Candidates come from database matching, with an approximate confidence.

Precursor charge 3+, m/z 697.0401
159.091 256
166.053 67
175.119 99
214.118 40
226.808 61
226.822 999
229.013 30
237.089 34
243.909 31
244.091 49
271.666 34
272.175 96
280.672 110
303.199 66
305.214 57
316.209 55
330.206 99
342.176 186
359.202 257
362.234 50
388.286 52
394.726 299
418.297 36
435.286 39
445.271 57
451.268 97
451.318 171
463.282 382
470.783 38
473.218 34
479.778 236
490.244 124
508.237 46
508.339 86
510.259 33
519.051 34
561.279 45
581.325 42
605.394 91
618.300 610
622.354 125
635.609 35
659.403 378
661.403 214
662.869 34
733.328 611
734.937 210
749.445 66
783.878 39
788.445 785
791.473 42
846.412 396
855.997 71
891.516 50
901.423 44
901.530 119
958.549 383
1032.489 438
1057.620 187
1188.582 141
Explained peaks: 788.445 -> b5; 733.328 -> y7; 618.300 -> y6; 1032.489 -> y9; 846.412 -> y8; 958.549 -> b7; 463.282 -> b2; 659.403 -> b4; 359.202 -> y3; 159.091 -> W immonium; 1057.620 -> b8; 342.176 -> y3-NH3; 1188.582 -> y11; 490.244 -> y4; 901.530 -> b6; 175.119 -> y1; 445.271 -> b2-H2O; 305.214 -> tag ion; 362.234 -> b1; 244.091 -> DGA internal; 508.237 -> y9-NH3 2+; 561.279 -> y5; 435.286 -> a2; 473.218 -> y4-NH3
Top hit: (+304.21)-GTPVELGVWIDGAMPSR - 99%
Mods: a TMTpro tag on the N-terminus; Theoretical neutral mass: 2088.0999 Da; Error: -0.7 ppm; Backbone bonds with an ion: 14 of 16; Observed mass: 2088.098 Da; Order not shown by the fragments: P3-V4, P15-S16

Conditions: The protein sample was treated with trypsin for digestion. Source instrument: Orbitrap Fusion Lumos.